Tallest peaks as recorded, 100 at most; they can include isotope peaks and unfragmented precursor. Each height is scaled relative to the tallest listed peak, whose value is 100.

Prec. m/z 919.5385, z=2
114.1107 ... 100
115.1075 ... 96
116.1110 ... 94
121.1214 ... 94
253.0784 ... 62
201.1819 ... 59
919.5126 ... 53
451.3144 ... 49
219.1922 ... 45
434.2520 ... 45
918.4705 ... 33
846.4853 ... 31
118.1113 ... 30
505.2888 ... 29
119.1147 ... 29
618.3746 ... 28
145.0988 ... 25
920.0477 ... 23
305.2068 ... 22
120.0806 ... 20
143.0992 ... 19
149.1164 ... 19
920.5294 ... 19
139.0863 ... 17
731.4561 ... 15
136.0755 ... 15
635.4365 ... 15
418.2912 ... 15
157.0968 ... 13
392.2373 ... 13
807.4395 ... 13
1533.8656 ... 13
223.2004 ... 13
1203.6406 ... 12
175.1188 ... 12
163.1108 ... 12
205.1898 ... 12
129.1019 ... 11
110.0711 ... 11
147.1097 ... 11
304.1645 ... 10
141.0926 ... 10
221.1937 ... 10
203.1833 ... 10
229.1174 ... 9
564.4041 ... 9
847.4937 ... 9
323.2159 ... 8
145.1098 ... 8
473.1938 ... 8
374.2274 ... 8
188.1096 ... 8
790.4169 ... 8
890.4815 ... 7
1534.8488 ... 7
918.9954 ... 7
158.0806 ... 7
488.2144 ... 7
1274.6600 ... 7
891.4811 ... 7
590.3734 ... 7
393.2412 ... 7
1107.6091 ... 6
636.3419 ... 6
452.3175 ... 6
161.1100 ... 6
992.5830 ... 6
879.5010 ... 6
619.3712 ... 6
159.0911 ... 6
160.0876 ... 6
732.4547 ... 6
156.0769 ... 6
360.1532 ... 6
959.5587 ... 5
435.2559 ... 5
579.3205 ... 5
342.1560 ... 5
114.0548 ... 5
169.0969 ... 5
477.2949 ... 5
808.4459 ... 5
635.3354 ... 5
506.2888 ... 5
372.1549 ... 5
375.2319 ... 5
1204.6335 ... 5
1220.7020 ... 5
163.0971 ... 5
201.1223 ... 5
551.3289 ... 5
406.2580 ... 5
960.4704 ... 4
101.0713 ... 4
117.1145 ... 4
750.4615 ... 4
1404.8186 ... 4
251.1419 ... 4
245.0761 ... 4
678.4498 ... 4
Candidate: [+304.2054]-EALIDIEDAIK[+304.2054], 0.99
Molecular formula: C68[13C]14H140N18[15N]2O26
Monoisotopic mass: 1837.0658 Da
Mass error: -1.8 ppm
Explained intensity: 48%
Bonds covered: 10 of 10
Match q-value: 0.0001
Precursor neutral mass: 1837.062 Da
Residues the ladder does not order: none
Fragment assignments: 451.3144 y1 +K[+304.2054] | 564.4041 y2 +I | 635.4365 y3 +A | 750.4615 y4 +D | 879.5010 y5 +E | 992.5830 y6 +I | 1107.6091 y7 +D | 1220.7020 y8 +I | 1404.8186 y10 +AL | 434.2520 b1 +[+304.2054]-E | 505.2888 b2 +A | 618.3746 b3 +L | 731.4561 b4 +I | 846.4853 b5 +D | 959.5587 b6 +I | 1203.6406 b8 +ED | 1274.6600 b9 +A | 732.4547 y4-H2O | 406.2580 a1 | 477.2949 a2 | 590.3734 a3 | 114.1107 reporter ion | 115.1075 reporter ion | 116.1110 reporter ion | 117.1145 reporter ion | 118.1113 reporter ion | 119.1147 reporter ion | 121.1214 reporter ion | 435.2559 b1 M+1 | 452.3175 y1 M+1 | 506.2888 b2 M+1 | 847.4937 b5 M+1 | 1204.6335 b8 M+1

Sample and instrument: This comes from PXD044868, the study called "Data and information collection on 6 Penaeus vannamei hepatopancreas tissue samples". Sample source (organism): Penaeus vannamei. Conditions of this sample: material: hepatopancreas; treatment: white spot syndrome virus infection; time: 12 h post infection. Proteins were proteolysed with trypsin. Instrument: Q Exactive HF.